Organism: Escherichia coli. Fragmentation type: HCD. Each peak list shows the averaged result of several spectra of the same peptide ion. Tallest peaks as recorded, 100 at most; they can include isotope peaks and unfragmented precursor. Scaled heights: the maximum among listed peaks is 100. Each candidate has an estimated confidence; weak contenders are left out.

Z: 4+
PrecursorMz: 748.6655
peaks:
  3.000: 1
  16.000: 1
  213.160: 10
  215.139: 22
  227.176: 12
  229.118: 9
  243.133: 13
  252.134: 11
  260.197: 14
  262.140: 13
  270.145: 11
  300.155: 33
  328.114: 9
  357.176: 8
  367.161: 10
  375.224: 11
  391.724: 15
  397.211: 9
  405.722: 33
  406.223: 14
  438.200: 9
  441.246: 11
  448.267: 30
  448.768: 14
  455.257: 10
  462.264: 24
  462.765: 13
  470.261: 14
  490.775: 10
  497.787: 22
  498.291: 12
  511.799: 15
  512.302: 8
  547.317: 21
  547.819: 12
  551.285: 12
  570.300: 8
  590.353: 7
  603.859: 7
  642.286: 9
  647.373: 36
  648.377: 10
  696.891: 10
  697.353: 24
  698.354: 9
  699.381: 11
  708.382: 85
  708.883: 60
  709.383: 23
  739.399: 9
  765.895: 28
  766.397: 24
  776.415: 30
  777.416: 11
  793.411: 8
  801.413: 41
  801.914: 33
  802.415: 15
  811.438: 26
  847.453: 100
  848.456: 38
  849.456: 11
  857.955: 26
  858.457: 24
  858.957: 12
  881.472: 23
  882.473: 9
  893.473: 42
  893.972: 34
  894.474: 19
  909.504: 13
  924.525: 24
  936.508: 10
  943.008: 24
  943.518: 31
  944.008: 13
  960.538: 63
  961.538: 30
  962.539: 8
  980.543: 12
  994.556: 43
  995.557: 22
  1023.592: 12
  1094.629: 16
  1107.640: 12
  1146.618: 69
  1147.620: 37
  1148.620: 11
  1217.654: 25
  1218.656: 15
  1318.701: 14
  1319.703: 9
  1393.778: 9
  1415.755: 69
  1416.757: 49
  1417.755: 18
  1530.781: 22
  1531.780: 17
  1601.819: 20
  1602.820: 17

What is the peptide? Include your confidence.
#1 ALPDDKLQLIVAIADPTAWIAEGSKLDK | near certain

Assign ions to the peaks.
mz,ion
213.160,int. IV
227.176,int. LI
229.118,int. LD
252.134,int. PTA-H2O
262.140,y2
270.145,int. PTA
300.155,int. IAD
328.114,int. PDD
375.224,y3
397.211,b4
497.787,b9++
498.291,b9++ isotope
590.353,y5
603.859,b11++
647.373,y6
648.377,y6 isotope
697.353,int. PDDKLQ
698.354,int. PDDKLQ isotope
699.381,y13-H2O++
708.382,y13++
708.883,y13++ isotope
709.383,y13++ 2nd isotope
765.895,y14++
766.397,y14++ isotope
776.415,y7
777.416,y7 isotope
801.413,y15++
801.914,y15++ isotope
802.415,y15++ 2nd isotope
847.453,y8
848.456,y8 isotope
849.456,y8 2nd isotope
857.955,y16++
858.457,y16++ isotope
858.957,y16++ 2nd isotope
881.472,b8
882.473,b8 isotope
893.473,y17++
893.972,y17++ isotope
894.474,y17++ 2nd isotope
936.508,y26+++
943.008,y18++
943.518,y9-NH3
960.538,y9
961.538,y9 isotope
962.539,y9 2nd isotope
994.556,b9
995.557,b9 isotope
1107.640,b10
1146.618,y10
1147.620,y10 isotope
1148.620,y10 2nd isotope
1217.654,y11
1218.656,y11 isotope
1318.701,y12
1319.703,y12 isotope
1415.755,y13
1416.757,y13 isotope
1417.755,y13 2nd isotope
1530.781,y14
1531.780,y14 isotope
1601.819,y15
1602.820,y15 isotope

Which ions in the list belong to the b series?
b4, b8, b9, b10 and b11.

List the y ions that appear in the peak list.
y2, y3, y5, y6, y7, y8, y9, y10, y11, y12, y13, y14, y15, y16, y17, y18 and y26.